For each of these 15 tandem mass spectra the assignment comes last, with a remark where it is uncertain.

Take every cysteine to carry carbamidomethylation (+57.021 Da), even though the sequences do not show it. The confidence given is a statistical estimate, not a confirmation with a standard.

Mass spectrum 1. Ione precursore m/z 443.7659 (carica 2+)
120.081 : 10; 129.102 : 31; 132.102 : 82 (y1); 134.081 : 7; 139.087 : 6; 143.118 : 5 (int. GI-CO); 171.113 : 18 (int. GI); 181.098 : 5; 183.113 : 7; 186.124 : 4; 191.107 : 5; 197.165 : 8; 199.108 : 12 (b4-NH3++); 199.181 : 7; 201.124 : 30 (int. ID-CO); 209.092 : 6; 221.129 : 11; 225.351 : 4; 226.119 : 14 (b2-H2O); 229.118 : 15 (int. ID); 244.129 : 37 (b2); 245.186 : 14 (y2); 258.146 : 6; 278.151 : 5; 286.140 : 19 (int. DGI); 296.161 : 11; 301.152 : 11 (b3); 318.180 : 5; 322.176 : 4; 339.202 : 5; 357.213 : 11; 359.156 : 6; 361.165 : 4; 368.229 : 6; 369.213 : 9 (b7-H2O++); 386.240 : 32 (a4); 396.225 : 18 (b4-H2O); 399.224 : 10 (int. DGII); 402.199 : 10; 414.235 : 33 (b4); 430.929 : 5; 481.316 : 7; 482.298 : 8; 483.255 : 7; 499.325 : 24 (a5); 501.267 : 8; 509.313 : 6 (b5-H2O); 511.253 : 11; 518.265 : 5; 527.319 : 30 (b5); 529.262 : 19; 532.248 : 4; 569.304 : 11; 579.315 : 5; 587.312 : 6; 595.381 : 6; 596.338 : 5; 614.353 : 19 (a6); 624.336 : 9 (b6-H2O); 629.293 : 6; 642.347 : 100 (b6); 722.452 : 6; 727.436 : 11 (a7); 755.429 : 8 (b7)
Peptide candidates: {"KDGIIDLL": "99%"}
PTMs: none
Bonds covered: 6 of 7
Taxon: Caenorhabditis elegans
Precursor neutral mass: 885.517 Da
Order not fixed by the main ion series: K1-D2

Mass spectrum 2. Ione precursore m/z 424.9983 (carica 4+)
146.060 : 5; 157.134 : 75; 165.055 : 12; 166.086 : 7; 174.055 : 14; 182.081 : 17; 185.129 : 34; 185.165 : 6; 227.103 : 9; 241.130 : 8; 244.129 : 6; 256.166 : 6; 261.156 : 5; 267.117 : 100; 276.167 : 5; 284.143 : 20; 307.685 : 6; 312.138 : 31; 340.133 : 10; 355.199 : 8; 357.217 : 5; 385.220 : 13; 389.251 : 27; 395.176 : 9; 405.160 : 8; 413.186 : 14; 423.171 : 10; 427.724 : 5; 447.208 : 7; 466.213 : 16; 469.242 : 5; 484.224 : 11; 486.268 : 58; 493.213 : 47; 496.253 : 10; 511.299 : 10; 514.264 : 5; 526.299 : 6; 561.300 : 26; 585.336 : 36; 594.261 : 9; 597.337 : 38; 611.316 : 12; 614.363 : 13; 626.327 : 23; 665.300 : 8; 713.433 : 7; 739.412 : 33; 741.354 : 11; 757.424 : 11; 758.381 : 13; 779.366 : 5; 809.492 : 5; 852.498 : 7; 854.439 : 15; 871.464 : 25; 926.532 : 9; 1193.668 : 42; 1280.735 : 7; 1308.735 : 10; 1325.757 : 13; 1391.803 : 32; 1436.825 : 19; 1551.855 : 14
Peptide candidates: none found
Precursor neutral mass: 1695.964 Da

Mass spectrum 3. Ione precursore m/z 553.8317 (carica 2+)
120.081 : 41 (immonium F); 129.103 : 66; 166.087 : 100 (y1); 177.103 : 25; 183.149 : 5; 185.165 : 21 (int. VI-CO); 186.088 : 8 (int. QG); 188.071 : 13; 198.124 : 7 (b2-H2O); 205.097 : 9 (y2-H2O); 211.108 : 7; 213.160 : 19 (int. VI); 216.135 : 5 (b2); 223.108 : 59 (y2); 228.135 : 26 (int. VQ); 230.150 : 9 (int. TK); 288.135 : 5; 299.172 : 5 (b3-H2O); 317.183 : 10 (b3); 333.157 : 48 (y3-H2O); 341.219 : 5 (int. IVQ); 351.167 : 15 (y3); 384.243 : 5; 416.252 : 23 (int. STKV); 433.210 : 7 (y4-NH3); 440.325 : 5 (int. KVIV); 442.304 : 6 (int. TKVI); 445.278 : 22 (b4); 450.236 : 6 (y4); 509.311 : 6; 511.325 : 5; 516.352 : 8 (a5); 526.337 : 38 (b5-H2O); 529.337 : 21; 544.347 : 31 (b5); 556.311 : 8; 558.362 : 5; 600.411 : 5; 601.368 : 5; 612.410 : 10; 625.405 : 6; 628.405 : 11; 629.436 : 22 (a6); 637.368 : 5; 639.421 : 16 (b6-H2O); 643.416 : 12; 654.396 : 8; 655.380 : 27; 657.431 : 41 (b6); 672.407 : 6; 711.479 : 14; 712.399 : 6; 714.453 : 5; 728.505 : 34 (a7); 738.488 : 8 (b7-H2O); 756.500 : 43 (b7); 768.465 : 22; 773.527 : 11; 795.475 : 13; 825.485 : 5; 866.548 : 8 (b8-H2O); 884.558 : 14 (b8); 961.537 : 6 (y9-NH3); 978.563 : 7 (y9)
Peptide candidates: {"KSTKVIVQGF": "99%"}
PTMs: none
Bonds covered: 9 of 9
Taxon: Caenorhabditis elegans
Precursor neutral mass: 1105.649 Da
Termini: one end was not made by the enzyme
Order not fixed by the main ion series: none

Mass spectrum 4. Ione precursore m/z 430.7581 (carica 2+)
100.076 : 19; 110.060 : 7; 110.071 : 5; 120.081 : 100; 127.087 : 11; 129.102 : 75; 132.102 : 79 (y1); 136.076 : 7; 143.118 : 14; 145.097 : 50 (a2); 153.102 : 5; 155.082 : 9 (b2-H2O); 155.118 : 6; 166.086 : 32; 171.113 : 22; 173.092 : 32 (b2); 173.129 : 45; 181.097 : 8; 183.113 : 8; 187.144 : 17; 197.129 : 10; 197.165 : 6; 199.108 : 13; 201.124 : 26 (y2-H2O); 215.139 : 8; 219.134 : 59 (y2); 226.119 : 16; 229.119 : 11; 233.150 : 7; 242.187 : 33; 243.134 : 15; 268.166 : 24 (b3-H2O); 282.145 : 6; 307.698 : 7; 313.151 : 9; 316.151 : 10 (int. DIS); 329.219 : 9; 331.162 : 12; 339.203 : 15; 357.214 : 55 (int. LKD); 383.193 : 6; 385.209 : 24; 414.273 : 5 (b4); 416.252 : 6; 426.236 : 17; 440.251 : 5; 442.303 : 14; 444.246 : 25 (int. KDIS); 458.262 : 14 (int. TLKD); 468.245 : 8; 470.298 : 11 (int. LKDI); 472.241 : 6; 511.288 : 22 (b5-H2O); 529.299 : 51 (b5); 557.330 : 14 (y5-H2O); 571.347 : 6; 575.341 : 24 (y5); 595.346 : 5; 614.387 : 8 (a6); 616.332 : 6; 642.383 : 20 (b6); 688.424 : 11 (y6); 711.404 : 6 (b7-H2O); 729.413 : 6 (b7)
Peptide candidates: {"ATLKDISI": "99%"}
PTMs: none
Bonds covered: 6 of 7
Taxon: Caenorhabditis elegans
Precursor neutral mass: 859.502 Da
Termini: one end was not made by the enzyme
Order not fixed by the main ion series: A1-T2

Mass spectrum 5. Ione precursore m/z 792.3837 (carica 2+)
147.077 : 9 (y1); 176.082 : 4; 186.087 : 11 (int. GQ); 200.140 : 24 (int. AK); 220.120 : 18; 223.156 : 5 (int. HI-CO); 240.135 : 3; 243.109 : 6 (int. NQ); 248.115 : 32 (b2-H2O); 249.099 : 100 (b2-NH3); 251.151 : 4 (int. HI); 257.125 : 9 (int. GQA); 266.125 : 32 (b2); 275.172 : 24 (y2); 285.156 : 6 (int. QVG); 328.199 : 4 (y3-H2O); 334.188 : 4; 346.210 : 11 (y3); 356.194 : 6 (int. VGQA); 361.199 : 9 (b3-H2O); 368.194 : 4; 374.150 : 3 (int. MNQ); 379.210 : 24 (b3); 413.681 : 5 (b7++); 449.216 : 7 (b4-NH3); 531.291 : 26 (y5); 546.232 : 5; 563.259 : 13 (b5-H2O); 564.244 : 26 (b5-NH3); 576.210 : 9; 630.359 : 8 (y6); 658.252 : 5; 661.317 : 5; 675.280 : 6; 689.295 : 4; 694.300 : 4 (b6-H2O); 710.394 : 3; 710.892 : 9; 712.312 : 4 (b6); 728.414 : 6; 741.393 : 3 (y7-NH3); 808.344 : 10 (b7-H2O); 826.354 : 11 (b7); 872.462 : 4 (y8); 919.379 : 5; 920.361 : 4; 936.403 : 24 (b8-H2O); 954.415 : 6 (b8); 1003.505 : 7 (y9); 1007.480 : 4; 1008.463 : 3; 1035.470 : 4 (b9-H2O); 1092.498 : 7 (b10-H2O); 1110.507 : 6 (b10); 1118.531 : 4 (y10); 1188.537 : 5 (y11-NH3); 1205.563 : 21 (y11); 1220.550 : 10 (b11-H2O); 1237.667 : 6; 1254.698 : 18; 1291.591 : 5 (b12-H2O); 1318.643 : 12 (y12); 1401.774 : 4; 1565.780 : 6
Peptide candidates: {"QHISDMNQVGQAKQ": "99%"}
PTMs: none
Bonds covered: 12 of 13
Taxon: Caenorhabditis elegans
Precursor neutral mass: 1582.753 Da
Termini: one end was not made by the enzyme
Order not fixed by the main ion series: Q1-H2

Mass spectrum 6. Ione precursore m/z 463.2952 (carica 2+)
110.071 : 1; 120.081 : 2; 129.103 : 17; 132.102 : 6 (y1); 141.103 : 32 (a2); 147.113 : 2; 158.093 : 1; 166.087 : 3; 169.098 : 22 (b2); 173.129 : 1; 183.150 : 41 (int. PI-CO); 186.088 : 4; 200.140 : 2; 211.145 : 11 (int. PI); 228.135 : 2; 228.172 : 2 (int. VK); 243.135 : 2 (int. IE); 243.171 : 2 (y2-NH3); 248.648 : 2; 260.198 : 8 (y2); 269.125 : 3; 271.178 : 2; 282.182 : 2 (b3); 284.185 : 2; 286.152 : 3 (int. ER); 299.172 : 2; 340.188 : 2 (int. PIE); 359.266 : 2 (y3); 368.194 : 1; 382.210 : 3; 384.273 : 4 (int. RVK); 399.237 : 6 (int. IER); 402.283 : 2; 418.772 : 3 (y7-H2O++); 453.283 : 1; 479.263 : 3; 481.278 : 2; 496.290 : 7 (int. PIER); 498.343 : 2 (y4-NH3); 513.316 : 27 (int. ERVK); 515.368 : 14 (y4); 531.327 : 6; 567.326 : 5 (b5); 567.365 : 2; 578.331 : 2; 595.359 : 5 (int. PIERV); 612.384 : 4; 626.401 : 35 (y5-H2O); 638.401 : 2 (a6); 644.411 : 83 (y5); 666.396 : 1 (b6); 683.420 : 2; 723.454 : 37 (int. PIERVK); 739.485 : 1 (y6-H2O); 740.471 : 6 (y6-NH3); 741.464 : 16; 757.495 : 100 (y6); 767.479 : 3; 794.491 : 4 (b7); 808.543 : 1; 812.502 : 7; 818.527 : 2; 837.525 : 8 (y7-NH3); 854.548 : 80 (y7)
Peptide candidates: {"APIERVKL": "80%", "APIERVKI": "20%"}
The sequence fits with Ile and with Leu.
Precursor neutral mass: 924.576 Da

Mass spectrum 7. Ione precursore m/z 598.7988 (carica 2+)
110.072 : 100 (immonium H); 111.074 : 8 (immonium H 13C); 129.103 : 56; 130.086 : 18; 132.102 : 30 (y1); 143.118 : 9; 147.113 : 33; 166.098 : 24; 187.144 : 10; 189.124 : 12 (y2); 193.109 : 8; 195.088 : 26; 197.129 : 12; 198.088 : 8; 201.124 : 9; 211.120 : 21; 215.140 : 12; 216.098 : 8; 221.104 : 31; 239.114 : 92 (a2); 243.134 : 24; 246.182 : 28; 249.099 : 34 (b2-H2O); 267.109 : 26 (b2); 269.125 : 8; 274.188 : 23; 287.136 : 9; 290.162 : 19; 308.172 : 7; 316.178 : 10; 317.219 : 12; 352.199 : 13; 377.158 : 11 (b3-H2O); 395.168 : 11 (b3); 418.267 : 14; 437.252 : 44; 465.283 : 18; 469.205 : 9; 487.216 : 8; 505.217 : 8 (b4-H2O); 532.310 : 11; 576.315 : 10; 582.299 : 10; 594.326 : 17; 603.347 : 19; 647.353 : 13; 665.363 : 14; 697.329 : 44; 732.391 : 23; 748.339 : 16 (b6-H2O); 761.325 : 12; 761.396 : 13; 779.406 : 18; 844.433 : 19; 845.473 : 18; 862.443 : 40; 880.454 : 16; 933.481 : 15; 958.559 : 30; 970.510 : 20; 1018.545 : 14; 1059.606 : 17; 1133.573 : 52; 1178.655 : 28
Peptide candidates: {"EHQQKDLEGL": "60%"}
Precursor neutral mass: 1195.583 Da

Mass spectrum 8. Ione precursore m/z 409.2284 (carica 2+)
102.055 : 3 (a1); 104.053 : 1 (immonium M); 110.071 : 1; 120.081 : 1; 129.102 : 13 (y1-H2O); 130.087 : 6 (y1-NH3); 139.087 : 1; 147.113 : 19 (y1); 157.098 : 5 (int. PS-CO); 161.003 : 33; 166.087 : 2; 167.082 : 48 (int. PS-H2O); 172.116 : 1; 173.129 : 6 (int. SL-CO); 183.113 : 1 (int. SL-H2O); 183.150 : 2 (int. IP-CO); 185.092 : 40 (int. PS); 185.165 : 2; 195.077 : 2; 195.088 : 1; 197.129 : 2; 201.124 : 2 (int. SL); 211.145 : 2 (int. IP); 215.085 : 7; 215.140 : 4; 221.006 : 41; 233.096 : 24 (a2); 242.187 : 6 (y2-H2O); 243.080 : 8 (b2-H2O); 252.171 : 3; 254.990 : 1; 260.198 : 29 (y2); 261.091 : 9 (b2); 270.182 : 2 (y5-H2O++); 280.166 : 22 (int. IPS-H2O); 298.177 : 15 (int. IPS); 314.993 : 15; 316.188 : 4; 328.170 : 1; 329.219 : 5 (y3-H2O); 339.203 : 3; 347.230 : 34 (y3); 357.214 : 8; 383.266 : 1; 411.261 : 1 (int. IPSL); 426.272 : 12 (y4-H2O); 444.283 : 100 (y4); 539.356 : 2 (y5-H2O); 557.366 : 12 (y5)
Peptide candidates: {"EMIPSLK": "99%"}
PTMs: none
Bonds covered: 5 of 6
Precursor neutral mass: 816.442 Da
Termini: one end was not made by the enzyme
Order not fixed by the main ion series: E1-M2

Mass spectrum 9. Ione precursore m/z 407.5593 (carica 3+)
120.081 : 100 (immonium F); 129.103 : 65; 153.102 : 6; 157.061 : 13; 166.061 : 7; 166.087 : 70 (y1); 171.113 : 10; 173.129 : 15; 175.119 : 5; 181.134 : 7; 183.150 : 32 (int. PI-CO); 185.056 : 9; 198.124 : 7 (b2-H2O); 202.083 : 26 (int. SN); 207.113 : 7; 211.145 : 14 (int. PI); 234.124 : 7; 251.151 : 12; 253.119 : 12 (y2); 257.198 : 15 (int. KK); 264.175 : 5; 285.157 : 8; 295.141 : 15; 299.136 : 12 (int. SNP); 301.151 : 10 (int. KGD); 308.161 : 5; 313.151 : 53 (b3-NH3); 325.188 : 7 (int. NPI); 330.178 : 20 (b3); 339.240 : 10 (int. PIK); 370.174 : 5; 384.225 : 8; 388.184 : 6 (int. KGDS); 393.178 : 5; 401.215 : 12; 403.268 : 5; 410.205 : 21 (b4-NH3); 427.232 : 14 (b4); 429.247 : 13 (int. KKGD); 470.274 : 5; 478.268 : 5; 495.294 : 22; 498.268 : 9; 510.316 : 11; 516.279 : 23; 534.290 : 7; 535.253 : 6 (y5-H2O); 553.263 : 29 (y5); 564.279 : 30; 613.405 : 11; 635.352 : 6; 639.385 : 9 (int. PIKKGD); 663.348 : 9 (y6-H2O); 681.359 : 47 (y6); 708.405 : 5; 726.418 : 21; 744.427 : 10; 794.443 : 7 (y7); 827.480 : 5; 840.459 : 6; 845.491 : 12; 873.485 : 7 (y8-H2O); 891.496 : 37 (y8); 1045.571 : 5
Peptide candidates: {"KSNPIKKGDSF": "99%"}
PTMs: none
Bonds covered: 6 of 10
Taxon: Caenorhabditis elegans
Precursor neutral mass: 1219.656 Da
Termini: one end was not made by the enzyme
Order not fixed by the main ion series: K1-N3, K7-D9

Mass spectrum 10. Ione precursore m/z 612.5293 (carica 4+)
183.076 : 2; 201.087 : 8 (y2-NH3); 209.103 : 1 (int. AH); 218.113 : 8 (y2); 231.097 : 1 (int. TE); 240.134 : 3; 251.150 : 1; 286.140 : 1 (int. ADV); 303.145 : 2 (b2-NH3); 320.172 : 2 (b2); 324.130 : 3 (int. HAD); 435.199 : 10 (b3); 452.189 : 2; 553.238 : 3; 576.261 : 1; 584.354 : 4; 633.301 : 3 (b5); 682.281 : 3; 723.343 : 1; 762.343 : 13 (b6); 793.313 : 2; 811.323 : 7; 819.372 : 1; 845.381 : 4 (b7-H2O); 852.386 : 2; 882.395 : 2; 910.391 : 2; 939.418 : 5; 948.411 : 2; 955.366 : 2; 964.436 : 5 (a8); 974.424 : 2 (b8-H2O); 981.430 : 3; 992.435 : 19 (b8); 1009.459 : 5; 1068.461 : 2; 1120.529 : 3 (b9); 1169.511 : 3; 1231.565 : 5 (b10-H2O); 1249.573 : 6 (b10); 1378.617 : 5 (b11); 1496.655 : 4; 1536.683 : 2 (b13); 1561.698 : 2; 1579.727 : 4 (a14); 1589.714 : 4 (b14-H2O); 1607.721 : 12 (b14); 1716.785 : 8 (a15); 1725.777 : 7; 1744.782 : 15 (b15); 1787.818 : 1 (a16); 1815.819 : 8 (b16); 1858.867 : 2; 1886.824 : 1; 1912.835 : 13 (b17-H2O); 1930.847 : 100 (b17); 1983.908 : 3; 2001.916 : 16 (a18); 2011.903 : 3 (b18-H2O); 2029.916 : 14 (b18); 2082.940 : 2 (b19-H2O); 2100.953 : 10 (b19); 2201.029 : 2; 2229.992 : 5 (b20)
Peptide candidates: {"YRDPTETEKEETGAHADVAEAQ": "99%"}
PTMs: none
Bonds covered: 16 of 21
Taxon: Caenorhabditis elegans
Precursor neutral mass: 2446.088 Da
Termini: one end was not made by the enzyme
Order not fixed by the main ion series: Y1-R2, P4-T5, T7-E8, T12-G13, A21-Q22

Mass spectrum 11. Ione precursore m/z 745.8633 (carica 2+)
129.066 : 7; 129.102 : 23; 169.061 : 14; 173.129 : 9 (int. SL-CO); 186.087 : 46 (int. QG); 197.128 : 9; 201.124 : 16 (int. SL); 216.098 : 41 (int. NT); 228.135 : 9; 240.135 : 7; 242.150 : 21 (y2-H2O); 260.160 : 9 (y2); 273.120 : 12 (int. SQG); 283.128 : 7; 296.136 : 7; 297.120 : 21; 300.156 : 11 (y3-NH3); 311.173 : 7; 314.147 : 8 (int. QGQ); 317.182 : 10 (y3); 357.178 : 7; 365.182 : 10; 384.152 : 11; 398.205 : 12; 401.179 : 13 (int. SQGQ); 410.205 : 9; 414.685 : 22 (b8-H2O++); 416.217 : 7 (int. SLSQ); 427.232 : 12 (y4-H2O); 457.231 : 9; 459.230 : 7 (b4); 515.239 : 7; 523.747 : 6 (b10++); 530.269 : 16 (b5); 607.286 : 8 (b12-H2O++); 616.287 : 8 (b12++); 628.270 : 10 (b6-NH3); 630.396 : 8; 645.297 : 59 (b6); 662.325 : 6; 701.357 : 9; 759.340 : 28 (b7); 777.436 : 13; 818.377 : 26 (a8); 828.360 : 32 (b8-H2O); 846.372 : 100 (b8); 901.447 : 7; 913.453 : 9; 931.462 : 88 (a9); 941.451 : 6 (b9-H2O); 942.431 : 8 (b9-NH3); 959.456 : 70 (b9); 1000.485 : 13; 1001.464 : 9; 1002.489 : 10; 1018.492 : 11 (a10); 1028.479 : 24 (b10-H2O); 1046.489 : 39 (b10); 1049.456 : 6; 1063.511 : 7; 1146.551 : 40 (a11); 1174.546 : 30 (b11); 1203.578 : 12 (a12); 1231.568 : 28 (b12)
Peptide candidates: {"RSNTADNSLSQGQL": "99%"}
PTMs: none
Bonds covered: 9 of 13
Taxon: Caenorhabditis elegans
Precursor neutral mass: 1489.712 Da
Termini: one end was not made by the enzyme
Order not fixed by the main ion series: R1-T4, Q13-L14

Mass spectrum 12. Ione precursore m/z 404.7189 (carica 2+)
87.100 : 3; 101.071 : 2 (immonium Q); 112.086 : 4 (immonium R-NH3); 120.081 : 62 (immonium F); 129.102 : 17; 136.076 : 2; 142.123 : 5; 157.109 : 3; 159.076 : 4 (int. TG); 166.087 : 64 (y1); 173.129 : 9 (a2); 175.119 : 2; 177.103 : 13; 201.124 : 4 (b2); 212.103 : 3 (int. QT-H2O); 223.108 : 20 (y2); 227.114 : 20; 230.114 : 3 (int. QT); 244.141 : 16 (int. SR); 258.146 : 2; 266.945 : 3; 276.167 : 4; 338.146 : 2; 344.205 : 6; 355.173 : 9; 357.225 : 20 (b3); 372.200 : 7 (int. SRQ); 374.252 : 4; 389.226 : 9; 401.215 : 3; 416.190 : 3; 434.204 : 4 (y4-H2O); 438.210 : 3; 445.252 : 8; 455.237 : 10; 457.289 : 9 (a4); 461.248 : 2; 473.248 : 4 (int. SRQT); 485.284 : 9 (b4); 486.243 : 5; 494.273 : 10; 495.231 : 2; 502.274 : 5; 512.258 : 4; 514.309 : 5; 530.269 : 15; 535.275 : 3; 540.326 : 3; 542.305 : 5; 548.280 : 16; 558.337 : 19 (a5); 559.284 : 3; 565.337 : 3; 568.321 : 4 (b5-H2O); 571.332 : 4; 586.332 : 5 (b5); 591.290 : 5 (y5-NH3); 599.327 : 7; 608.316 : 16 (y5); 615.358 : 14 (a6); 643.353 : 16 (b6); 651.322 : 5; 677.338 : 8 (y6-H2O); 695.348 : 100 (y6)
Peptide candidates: {"ISRQTGF": "99%"}
PTMs: none
Bonds covered: 6 of 6
Taxon: Caenorhabditis elegans
Precursor neutral mass: 807.423 Da
Termini: one end was not made by the enzyme
Order not fixed by the main ion series: none

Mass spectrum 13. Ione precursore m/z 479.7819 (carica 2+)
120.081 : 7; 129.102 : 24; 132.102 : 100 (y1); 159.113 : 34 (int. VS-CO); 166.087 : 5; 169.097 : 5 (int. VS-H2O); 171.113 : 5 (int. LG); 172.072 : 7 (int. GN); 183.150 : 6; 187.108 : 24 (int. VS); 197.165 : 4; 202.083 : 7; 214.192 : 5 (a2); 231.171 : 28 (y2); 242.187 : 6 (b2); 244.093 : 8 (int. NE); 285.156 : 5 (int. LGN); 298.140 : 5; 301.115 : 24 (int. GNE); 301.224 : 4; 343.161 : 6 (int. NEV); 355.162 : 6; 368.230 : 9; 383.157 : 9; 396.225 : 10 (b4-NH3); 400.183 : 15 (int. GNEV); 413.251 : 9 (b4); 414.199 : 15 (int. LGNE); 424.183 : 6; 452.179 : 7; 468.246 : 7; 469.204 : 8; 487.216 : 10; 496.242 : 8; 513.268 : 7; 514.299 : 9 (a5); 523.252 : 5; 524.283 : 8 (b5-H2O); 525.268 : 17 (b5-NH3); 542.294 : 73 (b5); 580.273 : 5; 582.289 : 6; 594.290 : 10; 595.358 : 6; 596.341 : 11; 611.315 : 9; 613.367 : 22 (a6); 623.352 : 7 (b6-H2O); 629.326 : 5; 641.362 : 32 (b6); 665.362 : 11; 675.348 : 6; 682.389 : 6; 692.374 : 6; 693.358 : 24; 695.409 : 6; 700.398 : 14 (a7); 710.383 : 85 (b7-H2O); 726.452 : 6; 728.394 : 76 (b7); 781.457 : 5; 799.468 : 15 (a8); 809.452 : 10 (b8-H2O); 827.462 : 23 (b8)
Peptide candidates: {"KLGNEVSVL": "99%"}
PTMs: none
Bonds covered: 6 of 8
Taxon: Caenorhabditis elegans
Precursor neutral mass: 957.549 Da
Termini: one end was not made by the enzyme
Order not fixed by the main ion series: K1-L2, G3-N4

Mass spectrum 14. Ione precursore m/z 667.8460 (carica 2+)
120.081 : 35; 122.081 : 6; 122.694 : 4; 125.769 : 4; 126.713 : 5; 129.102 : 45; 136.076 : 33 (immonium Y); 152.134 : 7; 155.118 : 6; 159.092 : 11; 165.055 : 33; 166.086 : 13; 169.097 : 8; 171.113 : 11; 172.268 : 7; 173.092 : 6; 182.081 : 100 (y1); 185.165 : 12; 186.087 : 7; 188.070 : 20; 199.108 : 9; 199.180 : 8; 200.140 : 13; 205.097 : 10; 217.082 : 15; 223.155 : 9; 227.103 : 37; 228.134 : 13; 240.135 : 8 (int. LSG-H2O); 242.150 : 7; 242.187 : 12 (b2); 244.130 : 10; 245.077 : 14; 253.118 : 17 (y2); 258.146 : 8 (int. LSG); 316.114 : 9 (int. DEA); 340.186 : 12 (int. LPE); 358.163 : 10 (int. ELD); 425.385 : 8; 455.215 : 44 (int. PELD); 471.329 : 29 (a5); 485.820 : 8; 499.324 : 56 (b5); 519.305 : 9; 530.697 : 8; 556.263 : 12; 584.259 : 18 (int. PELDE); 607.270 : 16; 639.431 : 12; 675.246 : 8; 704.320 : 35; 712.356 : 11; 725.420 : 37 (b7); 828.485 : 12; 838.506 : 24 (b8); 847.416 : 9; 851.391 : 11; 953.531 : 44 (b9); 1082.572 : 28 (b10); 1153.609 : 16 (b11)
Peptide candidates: {"KLSGLPELDEAY": "99%"}
PTMs: none
Bonds covered: 7 of 11
Taxon: Caenorhabditis elegans
Precursor neutral mass: 1333.677 Da
Termini: one end was not made by the enzyme
Order not fixed by the main ion series: K1-L2, S3-L5, P6-E7

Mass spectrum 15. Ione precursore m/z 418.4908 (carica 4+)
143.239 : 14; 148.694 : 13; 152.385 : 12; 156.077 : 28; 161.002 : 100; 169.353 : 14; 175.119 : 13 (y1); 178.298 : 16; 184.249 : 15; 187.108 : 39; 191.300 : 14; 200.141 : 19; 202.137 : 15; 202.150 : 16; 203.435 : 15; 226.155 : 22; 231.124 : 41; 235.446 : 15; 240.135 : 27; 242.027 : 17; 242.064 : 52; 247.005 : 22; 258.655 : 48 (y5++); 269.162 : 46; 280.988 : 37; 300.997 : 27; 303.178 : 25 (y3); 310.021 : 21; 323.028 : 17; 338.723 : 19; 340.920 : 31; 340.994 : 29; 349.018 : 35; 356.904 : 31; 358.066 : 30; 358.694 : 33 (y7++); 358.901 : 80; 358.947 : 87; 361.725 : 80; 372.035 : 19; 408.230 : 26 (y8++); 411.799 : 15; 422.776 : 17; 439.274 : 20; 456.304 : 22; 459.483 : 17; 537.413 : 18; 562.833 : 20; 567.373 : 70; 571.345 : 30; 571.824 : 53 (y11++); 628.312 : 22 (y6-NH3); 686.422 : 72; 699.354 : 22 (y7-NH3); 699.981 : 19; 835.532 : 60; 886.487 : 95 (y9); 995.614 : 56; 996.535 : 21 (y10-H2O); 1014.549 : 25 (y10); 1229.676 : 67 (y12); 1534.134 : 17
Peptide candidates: {"KNAKSKQAVAEGRAGR": "99%"}
PTMs: none
Bonds covered: 9 of 15
Taxon: Caenorhabditis elegans
Precursor neutral mass: 1669.934 Da
Termini: one end was not made by the enzyme
Order not fixed by the main ion series: K1-K4, A10-E11, G12-R13, A14-G15

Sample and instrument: This one is from Caenorhabditis elegans. Cleavage enzyme: chymotrypsin.